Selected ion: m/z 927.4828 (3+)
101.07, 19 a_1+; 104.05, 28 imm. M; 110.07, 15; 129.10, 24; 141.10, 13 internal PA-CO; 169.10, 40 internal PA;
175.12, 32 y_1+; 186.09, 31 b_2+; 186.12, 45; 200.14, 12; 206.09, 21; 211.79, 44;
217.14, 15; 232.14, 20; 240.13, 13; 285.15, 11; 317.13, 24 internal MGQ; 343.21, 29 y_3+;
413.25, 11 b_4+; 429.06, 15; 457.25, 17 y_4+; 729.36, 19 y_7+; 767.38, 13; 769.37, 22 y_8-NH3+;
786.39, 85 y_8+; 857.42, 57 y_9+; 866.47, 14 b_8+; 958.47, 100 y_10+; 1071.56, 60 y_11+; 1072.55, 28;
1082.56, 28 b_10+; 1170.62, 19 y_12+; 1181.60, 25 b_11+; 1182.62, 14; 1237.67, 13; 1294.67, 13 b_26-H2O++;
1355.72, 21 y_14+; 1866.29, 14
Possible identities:
- [Carbamidomethyl]-AGVKPEQVSEVIMGQVLTAGSGQNPAR [leaning]

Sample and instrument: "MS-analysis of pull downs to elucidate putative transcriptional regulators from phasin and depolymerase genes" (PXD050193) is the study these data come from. The sample is from Cupriavidus necator H16. The sample: strain: Re2058/pCB113 (derived from H16); material: promoter pull-down eluate from crude protein extract; medium: mineral salts medium with canola oil and urea; treatment: promoter DNA pull-down. The protease used was trypsin. Tandem mass spectra were obtained on Q Exactive HF. Fragments with a clear isotope pattern were recalculated as singly charged ions.